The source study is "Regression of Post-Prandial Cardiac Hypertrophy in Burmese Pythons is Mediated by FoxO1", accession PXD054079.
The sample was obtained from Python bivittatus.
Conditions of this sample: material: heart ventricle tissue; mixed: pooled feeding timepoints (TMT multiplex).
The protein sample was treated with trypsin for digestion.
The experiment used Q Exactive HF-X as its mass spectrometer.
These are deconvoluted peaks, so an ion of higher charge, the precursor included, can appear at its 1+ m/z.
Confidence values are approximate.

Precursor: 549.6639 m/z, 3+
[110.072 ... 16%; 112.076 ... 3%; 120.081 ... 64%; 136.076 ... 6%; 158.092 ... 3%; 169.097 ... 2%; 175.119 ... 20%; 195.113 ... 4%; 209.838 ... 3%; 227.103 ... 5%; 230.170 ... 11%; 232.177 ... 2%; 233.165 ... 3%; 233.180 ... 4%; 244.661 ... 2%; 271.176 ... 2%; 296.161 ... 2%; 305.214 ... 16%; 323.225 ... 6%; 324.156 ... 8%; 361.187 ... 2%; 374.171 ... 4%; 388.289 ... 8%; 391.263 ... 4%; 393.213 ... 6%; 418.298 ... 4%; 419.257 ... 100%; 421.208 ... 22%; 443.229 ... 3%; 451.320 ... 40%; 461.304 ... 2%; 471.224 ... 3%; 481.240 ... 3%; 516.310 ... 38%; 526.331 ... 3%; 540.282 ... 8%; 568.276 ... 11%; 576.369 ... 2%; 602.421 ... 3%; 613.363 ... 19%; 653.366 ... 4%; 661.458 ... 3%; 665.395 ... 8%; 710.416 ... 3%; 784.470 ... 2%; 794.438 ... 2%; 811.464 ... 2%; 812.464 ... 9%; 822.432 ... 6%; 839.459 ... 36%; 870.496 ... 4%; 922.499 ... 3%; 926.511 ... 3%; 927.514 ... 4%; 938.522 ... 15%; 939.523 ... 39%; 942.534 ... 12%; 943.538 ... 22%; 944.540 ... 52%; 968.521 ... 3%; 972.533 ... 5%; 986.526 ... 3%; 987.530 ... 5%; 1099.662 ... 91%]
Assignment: (+304.21)-NPPPEFLPK(+304.21)
Est. probability: 99%
Close rivals: none
Calculated monoisotopic mass: 1645.9689 Da
Bonds covered: 7 of 8
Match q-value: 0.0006
Precursor neutral mass: 1645.970 Da
Residues whose order the peaks leave open: L7-P8
Fragment ions: imm. F = 120.081 | tag ion = 305.214 | internal-PPE = 324.156 | internal-PEF = 374.171 | a1 = 391.263 | b1 = 419.257 | internal-PPPE = 421.208 | y1 = 451.320 | internal-PPEF = 471.224 | b2 = 516.310 | internal-PPPEF = 568.276 | b3 = 613.363 | y3 = 661.458 | b4 = 710.416 | a5 = 811.464 | b5-NH3 = 822.432 | b5 = 839.459 | b6-H2O = 968.521 | b6 = 986.526